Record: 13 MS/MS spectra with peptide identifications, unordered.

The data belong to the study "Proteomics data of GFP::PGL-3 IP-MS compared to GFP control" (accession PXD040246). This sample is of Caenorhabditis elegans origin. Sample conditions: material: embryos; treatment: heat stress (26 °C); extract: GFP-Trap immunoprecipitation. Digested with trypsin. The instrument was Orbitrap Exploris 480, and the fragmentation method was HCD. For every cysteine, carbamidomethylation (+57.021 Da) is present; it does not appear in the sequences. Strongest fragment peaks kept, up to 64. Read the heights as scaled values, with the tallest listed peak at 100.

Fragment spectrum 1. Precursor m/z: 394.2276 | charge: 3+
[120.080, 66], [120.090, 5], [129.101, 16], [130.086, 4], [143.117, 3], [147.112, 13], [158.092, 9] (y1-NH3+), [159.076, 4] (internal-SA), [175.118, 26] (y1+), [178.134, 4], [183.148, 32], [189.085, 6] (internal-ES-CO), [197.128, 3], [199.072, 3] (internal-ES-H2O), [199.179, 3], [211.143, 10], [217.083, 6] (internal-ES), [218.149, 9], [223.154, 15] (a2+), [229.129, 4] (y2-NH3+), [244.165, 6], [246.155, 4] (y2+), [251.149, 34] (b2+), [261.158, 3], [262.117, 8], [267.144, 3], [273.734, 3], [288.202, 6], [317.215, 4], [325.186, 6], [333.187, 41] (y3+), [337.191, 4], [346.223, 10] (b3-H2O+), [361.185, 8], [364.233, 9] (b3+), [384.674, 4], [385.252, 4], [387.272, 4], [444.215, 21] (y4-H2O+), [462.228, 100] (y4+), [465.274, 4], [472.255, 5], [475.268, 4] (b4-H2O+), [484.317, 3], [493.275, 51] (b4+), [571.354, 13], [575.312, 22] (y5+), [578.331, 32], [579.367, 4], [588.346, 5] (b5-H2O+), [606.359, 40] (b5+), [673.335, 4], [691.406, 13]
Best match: HLLELIESAR 0.99

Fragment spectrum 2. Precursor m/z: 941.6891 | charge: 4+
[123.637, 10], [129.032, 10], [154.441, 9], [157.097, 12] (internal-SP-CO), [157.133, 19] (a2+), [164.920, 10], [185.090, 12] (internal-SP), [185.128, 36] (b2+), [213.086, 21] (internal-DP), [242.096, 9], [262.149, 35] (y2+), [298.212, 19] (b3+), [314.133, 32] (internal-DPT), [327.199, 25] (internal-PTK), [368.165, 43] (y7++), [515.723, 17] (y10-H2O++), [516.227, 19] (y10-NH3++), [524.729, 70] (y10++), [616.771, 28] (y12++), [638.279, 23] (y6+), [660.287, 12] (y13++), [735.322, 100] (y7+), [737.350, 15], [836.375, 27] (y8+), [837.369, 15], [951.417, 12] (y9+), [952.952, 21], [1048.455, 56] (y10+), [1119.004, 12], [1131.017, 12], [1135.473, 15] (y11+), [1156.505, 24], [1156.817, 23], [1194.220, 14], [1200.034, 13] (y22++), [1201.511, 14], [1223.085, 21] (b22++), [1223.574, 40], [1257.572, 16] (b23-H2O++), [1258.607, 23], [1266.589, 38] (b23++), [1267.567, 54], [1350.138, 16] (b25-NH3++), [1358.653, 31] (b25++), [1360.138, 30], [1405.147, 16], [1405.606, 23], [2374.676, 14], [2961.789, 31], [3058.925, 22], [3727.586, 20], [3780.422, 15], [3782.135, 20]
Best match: ALLTDDPTKPPESPEPRPDSWDSPSPDTPSSSDSR 0.90

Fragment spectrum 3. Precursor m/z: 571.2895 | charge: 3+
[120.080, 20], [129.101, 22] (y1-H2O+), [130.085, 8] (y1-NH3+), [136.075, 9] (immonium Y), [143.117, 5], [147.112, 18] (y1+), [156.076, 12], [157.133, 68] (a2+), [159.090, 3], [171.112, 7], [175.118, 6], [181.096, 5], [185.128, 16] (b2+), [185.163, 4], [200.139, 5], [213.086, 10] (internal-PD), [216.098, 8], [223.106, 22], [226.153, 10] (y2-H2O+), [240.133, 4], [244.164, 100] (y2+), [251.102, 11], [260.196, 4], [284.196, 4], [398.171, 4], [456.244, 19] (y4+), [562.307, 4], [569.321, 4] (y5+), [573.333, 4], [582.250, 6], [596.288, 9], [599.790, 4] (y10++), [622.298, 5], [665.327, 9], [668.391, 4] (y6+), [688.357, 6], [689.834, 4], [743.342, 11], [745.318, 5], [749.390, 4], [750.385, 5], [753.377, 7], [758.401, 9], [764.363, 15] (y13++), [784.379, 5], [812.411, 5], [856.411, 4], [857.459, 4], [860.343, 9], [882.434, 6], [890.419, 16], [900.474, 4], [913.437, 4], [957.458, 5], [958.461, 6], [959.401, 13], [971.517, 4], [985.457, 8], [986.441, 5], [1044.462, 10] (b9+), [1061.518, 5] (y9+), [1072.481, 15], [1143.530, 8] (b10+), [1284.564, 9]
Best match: ALSELHDYDVIPDPK 0.99

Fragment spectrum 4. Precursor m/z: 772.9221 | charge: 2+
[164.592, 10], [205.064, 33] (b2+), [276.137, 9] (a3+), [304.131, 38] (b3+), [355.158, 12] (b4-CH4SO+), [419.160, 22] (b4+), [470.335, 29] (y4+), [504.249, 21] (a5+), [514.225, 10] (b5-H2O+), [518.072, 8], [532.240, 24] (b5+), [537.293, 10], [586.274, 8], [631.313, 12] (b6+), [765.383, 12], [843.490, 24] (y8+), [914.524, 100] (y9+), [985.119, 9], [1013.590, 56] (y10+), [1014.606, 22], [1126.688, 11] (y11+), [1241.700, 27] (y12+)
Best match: M[Oxidation]GVDLVAASTNPLIK 0.99

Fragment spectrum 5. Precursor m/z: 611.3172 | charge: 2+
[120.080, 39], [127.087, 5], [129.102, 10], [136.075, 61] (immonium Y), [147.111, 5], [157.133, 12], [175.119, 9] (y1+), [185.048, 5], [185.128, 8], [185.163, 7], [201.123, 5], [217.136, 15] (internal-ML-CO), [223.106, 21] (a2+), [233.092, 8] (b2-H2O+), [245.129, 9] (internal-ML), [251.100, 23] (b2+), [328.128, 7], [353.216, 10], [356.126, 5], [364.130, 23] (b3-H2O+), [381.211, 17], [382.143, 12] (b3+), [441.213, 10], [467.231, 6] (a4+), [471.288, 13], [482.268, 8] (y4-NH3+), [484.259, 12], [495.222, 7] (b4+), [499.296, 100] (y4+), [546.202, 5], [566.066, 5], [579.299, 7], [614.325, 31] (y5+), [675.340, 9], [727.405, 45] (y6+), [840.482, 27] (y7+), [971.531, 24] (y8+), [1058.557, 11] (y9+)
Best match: YSMLIDPLNR 0.99

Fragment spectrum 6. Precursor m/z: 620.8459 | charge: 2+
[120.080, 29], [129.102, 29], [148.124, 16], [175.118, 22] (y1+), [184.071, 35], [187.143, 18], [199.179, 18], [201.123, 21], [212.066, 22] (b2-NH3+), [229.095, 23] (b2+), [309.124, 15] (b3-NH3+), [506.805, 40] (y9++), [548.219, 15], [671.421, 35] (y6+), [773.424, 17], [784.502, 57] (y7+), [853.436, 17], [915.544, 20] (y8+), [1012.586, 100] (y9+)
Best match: NNPMLNVILGR 0.99

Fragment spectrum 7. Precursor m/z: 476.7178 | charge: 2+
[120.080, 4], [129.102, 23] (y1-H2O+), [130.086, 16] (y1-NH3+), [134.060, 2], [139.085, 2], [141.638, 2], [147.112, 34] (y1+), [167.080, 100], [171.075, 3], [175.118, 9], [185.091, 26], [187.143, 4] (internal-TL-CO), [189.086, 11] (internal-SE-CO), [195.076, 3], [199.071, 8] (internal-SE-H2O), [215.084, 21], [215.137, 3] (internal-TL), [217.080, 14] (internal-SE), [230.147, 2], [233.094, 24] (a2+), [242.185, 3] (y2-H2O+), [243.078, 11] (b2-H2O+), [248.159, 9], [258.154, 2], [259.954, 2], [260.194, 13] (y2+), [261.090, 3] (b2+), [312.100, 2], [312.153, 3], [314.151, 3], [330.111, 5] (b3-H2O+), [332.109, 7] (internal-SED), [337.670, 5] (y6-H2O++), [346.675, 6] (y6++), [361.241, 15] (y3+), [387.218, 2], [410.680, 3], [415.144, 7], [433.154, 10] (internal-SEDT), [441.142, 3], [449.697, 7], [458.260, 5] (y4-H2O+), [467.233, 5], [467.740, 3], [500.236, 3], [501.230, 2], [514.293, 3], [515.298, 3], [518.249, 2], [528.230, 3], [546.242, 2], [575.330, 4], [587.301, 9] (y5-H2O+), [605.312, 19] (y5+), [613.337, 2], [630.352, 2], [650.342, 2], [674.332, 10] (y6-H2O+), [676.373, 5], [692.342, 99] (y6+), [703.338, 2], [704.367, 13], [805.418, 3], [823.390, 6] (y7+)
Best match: EMSEDTLK 0.99

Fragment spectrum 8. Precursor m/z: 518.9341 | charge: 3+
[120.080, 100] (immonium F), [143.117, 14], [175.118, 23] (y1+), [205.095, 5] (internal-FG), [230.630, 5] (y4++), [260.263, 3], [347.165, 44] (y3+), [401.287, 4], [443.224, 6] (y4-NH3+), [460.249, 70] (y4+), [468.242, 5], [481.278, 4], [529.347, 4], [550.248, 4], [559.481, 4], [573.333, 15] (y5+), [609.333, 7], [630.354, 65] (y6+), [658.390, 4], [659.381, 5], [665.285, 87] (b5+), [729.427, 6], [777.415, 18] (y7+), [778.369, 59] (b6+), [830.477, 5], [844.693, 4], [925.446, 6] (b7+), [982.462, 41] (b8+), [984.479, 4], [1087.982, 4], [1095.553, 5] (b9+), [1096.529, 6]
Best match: RYETDLFGILGDR 0.99

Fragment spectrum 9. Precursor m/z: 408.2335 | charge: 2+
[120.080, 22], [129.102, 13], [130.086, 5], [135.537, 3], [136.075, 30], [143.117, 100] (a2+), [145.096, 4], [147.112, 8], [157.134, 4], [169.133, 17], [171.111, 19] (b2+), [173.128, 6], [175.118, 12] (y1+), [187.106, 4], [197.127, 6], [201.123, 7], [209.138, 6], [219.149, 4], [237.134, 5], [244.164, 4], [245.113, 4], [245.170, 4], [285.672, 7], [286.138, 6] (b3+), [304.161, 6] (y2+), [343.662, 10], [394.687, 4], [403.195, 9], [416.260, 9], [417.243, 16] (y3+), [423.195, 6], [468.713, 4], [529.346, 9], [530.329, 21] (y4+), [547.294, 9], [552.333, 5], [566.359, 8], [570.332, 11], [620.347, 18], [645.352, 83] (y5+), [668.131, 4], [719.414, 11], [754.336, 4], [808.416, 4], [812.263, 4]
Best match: GIDLLER 0.98

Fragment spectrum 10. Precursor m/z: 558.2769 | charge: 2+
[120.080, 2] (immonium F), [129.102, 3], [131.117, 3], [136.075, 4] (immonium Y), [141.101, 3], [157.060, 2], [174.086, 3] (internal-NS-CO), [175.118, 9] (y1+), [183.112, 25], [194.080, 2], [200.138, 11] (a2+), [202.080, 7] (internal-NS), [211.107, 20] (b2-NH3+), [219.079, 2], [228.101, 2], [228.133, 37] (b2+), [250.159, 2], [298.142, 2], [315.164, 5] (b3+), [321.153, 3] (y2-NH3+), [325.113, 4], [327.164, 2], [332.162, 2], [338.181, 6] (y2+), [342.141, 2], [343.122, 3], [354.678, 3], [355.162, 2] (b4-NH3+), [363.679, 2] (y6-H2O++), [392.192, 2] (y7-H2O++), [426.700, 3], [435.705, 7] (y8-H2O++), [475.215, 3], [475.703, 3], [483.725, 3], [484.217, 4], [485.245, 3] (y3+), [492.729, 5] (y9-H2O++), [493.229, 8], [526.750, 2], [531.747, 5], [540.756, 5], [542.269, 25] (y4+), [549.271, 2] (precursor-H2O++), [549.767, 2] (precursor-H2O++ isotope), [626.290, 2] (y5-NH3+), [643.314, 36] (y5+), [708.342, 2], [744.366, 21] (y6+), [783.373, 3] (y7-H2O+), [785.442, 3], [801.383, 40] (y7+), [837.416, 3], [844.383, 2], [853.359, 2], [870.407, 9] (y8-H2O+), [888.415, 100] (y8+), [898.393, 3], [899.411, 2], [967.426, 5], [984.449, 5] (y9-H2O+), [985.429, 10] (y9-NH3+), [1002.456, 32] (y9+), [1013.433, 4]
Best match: LNSGTTGFYR 0.99

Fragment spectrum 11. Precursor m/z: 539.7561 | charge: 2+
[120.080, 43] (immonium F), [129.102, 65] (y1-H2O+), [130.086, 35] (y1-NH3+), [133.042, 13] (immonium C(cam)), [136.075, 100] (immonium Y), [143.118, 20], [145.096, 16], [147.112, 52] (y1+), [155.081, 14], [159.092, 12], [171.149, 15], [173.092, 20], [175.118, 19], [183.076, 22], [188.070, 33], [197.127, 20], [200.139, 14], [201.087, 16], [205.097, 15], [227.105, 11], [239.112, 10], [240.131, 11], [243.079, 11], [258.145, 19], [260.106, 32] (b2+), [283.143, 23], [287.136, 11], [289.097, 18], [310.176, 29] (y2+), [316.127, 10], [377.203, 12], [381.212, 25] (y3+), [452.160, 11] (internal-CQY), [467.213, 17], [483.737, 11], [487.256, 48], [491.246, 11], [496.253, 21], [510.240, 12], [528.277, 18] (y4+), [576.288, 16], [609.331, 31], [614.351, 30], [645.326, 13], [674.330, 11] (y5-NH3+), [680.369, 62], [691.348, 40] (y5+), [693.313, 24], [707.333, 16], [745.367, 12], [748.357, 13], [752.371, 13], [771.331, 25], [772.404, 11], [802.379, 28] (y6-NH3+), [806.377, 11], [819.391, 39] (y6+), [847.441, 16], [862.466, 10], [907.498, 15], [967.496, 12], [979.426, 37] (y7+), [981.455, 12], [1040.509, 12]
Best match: VCQYFAYK 0.99

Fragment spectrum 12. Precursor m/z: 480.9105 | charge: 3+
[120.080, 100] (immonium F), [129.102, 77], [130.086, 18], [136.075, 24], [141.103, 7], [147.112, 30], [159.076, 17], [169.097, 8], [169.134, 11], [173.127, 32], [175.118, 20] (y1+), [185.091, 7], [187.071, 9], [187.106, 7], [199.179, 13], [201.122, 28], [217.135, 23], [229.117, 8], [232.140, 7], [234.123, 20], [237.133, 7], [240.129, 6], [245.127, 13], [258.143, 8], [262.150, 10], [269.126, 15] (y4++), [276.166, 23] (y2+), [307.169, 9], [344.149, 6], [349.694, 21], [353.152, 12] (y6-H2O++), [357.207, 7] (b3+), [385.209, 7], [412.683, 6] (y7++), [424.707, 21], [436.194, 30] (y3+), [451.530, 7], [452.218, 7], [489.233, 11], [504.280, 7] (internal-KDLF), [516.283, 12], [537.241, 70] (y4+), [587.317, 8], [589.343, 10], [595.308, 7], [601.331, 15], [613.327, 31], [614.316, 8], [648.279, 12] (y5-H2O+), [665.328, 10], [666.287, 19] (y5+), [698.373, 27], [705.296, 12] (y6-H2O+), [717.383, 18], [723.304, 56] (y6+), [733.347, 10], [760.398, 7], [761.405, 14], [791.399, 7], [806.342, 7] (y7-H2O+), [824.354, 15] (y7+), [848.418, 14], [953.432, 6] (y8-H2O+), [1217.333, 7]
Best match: LKDLFTGETCTR 0.98

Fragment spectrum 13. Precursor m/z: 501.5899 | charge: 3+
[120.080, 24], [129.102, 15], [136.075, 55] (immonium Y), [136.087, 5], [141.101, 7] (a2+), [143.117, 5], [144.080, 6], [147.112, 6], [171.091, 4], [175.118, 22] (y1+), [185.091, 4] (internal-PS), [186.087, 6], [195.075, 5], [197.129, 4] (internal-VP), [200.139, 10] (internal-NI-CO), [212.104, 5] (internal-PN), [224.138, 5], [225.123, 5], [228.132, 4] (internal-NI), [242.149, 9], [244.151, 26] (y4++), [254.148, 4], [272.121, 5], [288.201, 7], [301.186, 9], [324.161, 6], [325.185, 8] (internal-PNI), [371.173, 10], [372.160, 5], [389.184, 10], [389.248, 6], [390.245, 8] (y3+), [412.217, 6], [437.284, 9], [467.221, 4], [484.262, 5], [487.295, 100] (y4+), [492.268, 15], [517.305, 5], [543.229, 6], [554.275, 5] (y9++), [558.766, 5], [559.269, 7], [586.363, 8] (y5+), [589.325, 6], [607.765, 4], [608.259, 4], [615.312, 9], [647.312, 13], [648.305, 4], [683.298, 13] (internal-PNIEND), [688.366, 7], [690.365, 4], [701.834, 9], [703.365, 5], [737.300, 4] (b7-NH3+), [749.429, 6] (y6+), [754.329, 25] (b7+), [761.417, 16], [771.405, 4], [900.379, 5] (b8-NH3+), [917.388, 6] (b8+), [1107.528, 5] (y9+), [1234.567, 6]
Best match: APNIENDYVPSKR 0.99